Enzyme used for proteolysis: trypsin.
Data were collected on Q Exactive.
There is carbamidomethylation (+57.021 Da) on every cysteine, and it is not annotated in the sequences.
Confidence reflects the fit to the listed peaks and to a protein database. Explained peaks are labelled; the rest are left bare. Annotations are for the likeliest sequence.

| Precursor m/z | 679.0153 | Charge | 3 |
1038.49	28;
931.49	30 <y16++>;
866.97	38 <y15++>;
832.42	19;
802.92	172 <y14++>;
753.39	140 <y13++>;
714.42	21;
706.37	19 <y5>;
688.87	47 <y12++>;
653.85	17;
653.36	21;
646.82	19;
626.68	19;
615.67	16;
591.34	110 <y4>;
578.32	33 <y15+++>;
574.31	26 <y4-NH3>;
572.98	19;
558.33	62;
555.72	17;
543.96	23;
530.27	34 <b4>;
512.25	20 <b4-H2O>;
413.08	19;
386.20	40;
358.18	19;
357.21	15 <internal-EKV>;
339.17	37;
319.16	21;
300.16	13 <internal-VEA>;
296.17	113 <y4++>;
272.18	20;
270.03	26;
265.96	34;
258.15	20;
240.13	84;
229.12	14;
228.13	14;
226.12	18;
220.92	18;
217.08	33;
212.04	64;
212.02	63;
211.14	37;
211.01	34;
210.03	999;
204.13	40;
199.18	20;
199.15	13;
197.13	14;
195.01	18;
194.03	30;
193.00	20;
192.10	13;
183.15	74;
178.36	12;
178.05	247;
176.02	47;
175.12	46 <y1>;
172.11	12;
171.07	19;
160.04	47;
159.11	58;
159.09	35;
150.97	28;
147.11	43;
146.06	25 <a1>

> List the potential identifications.
[Acetyl]-MEKVEAVTVSNVDPYRR
P(correct): 0.99